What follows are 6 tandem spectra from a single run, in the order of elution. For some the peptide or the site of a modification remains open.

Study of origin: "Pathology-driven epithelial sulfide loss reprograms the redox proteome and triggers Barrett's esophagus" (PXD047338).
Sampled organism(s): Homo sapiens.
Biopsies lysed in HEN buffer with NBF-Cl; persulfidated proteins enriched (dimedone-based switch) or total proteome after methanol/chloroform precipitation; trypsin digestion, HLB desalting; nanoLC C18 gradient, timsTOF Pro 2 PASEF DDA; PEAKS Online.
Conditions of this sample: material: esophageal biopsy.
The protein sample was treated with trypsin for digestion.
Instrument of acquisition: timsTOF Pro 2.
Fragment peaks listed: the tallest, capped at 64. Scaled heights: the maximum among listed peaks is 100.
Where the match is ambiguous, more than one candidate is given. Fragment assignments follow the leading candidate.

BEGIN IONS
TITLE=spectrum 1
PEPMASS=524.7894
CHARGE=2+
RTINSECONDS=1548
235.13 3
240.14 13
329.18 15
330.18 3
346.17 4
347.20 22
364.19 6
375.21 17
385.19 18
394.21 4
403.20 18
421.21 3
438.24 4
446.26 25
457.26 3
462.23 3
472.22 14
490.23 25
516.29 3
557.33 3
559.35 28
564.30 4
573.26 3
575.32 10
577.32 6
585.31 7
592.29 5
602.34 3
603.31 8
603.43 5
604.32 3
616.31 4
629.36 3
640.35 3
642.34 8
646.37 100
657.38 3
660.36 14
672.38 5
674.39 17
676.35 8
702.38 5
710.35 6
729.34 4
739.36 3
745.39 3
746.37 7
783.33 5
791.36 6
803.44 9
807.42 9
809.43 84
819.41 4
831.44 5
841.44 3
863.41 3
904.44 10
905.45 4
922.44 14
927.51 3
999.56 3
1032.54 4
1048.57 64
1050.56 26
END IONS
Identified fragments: 240.14 (b2), 329.18 (y3-H2O), 346.17 (internal YSL-H2O), 364.19 (internal YSL), 375.21 (a3), 385.19 (b3-H2O), 403.20 (b3), 446.26 (y4), 462.23 (a4), 472.22 (b4-H2O), 490.23 (b4), 559.35 (y5), 585.31 (b5-H2O), 603.31 (b5), 629.36 (y6-NH3), 646.37 (y6), 674.39 (a6), 702.38 (b6), 809.43 (y7), 831.44 (b7), 1048.57 (precursor)
Best hit: (-18.01)-EKYSLVEAK, probability 70%

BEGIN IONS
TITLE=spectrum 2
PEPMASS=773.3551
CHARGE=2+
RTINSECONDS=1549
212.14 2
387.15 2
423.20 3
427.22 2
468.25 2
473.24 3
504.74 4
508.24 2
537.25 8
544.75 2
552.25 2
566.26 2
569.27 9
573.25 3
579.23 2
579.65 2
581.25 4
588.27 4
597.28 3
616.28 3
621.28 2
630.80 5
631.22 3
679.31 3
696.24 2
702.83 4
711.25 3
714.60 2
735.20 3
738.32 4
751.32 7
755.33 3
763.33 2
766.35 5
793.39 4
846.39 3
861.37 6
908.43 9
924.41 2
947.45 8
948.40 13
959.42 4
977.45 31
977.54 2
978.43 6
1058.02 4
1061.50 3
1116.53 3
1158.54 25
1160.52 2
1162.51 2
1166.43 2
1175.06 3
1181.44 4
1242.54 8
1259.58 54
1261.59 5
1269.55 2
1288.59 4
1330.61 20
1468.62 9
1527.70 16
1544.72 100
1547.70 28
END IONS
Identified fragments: 423.20 (b5-H2O), 537.25 (y4), 544.75 (y10-NH3²⁺), 552.25 (b6-NH3), 569.27 (b6), 573.25 (y11-NH3²⁺), 621.28 (y12-H2O²⁺), 959.42 (y9-H2O), 977.45 (y9), 1162.51 (y11), 1242.54 (y12-NH3), 1259.58 (y12), 1330.61 (y13)
Best hit: SQAPGQPGASQW(+31.99)GSR, probability 35%

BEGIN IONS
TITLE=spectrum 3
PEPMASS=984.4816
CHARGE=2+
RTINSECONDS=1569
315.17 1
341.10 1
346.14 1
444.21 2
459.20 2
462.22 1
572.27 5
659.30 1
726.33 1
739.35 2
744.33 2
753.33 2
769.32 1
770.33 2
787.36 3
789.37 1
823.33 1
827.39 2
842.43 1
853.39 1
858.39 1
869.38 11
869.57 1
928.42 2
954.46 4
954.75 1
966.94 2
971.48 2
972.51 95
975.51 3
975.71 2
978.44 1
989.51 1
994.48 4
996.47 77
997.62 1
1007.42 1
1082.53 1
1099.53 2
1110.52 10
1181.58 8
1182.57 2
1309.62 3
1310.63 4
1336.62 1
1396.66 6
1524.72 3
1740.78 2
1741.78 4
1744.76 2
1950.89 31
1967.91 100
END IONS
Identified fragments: 315.17 (b3), 444.21 (b4), 572.27 (b5), 659.30 (b6), 770.33 (b7-NH3), 787.36 (b7), 827.39 (y14²⁺), 858.39 (b8), 954.46 (b9-NH3), 971.48 (b9), 1082.53 (b10-NH3), 1099.53 (b10), 1181.58 (y10), 1524.72 (y13)
Best hit: LNSEQSQALQHQQE(+14.02)TGR, probability 30%

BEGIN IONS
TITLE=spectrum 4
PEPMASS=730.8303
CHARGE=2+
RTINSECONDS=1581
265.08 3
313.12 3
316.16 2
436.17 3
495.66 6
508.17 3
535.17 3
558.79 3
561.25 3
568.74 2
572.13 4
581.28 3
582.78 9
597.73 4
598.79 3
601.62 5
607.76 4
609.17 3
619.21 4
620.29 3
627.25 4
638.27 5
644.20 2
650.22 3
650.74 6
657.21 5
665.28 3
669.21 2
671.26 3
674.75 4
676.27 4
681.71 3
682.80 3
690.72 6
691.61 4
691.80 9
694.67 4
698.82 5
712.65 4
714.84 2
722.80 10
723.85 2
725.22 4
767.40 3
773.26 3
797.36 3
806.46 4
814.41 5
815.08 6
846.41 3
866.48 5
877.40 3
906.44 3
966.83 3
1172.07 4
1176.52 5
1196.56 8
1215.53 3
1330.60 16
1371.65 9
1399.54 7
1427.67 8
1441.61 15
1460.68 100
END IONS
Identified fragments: -
Best hit: not identified

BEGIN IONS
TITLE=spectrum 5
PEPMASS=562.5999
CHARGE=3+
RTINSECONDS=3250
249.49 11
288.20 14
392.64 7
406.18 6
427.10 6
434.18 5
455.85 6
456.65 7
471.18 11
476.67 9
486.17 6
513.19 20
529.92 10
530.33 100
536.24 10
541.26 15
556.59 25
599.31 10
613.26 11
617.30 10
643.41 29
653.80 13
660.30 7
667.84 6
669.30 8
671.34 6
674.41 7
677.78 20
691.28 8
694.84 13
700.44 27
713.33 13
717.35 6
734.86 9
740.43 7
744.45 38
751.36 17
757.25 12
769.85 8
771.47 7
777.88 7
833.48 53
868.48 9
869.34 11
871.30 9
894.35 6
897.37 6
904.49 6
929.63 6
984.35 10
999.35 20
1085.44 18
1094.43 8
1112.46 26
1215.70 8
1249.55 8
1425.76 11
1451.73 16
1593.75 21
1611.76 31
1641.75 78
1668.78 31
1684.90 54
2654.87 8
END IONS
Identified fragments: 288.20 (y2), 427.10 (b4), 513.19 (b10-H2O²⁺), 530.33 (y4), 556.59 (precursor-H2O³⁺), 643.41 (y5), 691.28 (b13-NH3²⁺), 744.45 (y6), 757.25 (b7), 871.30 (b8)
Best hit: SEADSDKNATILELR with an aluminium ion in place of three protons (+23.958 Da) (unlocalised), probability 90%

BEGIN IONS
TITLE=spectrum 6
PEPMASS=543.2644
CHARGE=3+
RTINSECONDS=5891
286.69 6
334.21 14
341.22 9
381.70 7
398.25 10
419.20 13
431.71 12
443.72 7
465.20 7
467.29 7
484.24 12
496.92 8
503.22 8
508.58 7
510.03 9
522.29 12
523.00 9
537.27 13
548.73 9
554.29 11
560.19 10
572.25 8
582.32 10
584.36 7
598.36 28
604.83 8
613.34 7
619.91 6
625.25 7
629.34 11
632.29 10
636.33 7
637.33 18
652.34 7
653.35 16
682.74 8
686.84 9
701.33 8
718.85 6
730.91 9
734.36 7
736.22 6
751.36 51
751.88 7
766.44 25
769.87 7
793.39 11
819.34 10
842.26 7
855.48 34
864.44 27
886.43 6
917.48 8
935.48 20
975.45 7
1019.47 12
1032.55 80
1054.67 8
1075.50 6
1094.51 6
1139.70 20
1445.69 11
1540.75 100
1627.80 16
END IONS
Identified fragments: -
Best hit: no peptide assigned